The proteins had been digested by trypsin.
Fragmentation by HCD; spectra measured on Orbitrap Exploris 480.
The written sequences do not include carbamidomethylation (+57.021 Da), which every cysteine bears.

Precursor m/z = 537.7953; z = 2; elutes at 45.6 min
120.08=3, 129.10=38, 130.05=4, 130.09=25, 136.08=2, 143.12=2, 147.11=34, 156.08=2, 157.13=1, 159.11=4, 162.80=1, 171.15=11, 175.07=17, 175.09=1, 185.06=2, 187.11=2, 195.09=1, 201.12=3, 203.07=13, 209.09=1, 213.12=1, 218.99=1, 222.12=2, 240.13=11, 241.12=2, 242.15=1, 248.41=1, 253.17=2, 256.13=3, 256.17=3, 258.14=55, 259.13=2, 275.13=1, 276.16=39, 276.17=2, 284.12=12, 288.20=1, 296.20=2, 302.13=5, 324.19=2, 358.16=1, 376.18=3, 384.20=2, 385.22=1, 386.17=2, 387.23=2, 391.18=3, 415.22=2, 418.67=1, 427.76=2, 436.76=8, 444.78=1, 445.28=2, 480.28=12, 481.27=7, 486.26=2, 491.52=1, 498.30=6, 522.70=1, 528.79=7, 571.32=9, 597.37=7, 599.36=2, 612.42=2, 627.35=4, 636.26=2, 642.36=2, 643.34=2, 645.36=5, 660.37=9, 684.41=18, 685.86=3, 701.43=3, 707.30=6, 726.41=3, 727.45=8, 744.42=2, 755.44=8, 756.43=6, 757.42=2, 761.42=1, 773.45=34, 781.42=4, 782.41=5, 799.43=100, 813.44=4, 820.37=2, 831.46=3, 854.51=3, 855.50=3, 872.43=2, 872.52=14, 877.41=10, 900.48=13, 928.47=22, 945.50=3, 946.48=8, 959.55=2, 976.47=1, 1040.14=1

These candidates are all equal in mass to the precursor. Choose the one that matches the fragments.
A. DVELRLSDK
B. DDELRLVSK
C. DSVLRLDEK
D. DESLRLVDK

Candidate C.

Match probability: 0.99
Peak identities: 799.43 (b7) | 258.14 (y2-18) | 276.16 (y2) | 129.10 (y1-18) | 147.11 (y1) | 773.45 (y6) | 130.09 (y1-17) | 928.47 (b8) | 684.41 (b6) | 175.07 (a2) | 872.52 (y7) | 203.07 (b2) | 900.48 (a8) | 480.28 (y8(2+)) | 284.12 (b3-18) | 660.37 (y5) | 571.32 (b5) | 755.44 (y6-18) | 436.76 (y7(2+)) | 528.79 (parent-18(2+)) | 498.30 (int LRLD) | 302.13 (b3) | 782.41 (b7-17) | 159.11 (int SV-28) | 781.42 (b7-18) | 391.18 (y3) | 854.51 (y7-18) | 855.50 (y7-17) | 643.34 (y5-17) | 187.11 (int SV) | 642.36 (y5-18) | 387.23 (y6(2+)) | 259.13 (y2-17) | 486.26 (y4-18) | 185.06 (b2-18) | 959.55 (y8) | 427.76 (y7-18(2+)) | 415.22 (b4) | 358.16 (int LDE) | 385.22 (int RLD)